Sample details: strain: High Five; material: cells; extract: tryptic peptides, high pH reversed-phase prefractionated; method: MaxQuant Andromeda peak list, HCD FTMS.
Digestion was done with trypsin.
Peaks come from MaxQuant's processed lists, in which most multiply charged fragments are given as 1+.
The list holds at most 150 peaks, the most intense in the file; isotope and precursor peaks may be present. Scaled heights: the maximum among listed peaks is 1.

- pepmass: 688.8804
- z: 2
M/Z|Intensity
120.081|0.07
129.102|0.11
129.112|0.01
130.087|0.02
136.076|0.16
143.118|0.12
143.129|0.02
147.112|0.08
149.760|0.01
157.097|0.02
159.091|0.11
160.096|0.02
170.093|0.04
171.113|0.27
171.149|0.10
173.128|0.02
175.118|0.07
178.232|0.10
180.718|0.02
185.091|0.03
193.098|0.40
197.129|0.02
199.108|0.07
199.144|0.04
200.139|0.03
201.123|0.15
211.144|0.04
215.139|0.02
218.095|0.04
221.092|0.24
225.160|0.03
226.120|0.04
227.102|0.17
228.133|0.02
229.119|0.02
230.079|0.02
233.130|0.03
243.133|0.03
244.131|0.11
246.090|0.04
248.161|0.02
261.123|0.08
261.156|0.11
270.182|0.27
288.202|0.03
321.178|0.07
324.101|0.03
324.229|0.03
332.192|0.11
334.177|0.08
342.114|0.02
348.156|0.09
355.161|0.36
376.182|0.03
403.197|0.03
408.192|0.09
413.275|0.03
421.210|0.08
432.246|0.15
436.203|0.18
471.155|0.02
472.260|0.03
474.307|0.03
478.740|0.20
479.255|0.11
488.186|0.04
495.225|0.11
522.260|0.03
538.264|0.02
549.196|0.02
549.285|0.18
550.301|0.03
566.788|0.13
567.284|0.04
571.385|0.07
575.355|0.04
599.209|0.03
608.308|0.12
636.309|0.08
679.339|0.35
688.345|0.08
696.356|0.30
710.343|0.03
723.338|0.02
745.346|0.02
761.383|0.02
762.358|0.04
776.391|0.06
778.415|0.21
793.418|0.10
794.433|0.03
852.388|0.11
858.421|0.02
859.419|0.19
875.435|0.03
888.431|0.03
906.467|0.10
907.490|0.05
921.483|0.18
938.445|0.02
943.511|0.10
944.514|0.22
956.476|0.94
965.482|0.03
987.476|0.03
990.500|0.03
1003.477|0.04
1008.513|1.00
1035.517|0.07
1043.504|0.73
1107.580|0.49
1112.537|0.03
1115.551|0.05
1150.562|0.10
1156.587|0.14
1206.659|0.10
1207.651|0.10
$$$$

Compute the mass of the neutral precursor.
1375.746 Da, i.e. (m/z − 1.00728) × 2.

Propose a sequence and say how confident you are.
AVVVSQW[+31.9898]TSVLR (90%)

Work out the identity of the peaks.
| m/z | ion |
|---|---|
| 143.118 | a2 |
| 159.091 | imm. W |
| 160.096 | imm. W isotope |
| 171.113 | b2 |
| 175.118 | y1 |
| 270.182 | b3 |
| 288.202 | y2 |
| 474.307 | y4 |
| 575.355 | y5 |
| 776.391 | y6-NH3 |
| 793.418 | y6 |
| 921.483 | y7 |
| 990.500 | b9 |
| 1008.513 | y8 |
| 1107.580 | y9 |
| 1206.659 | y10 |

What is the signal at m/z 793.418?
You are looking at y6 at m/z 793.418, which corresponds to the last 6 residues (WTSVLR), charge 1+.

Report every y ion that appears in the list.
y1, y2, y4, y5, y6, y7, y8, y9 and y10.